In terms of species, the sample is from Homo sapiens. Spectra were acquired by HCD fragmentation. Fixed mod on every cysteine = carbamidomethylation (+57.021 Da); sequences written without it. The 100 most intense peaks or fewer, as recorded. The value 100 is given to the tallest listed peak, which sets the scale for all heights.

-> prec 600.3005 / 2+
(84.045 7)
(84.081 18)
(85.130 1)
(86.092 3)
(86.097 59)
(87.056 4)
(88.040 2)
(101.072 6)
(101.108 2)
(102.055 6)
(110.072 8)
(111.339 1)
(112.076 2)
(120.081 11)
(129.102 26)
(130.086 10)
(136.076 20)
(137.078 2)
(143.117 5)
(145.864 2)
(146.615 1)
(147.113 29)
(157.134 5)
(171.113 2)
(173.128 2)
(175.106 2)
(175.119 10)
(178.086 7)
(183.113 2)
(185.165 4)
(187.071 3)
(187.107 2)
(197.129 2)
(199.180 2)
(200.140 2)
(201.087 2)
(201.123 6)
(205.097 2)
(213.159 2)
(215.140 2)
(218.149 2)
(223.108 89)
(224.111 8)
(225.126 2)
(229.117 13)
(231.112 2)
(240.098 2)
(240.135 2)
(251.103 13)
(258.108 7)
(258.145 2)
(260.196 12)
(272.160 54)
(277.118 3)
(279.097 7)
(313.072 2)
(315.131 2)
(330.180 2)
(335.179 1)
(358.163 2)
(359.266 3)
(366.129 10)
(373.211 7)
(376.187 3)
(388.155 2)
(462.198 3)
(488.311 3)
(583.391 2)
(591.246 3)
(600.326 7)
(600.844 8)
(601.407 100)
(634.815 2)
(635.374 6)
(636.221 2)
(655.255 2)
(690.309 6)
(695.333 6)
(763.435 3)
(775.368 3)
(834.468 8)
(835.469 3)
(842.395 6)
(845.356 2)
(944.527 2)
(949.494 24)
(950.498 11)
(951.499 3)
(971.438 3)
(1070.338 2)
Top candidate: SYDAQFEVIK
Estimated confidence: secure, 99%
Close rivals: none close
Mods: none | Calculated mass: 1198.5870 Da | Precursor error: -0.5 ppm | Explained intensity: 58% | Bonds covered: 8 of 9 | Precursor neutral mass: 1198.586 Da
Fragment ions: 223.108 = a2, 86.097 = Imm-L/I, 147.113 = y1, 129.102 = y1-H2O, 949.494 = y8, 136.076 = Imm-Y, 84.081 = Imm-K-NH3, 229.117 = internal-EV, 251.103 = b2, 260.196 = y2, 950.498 = y8+i, 120.081 = Imm-F, 366.129 = b3, 130.086 = y1-NH3, 834.468 = y7, 224.111 = a2+i, 279.097 = internal-YD, 84.045 = Imm-E-H2O, 201.123 = internal-EV-CO, 101.072 = Imm-Q, 102.055 = Imm-E, 635.374 = y5, 185.165 = internal-VI-CO, 763.435 = y6, 359.266 = y3, 488.311 = y4, 951.499 = y8+2i, 277.118 = internal-FE, 462.198 = internal-DAQF, 835.469 = y7+i, 376.187 = internal-FEV, 187.071 = internal-DA, 213.159 = internal-VI, 315.131 = internal-DAQ, 88.040 = Imm-D, 101.108 = Imm-K, 137.078 = Imm-Y+i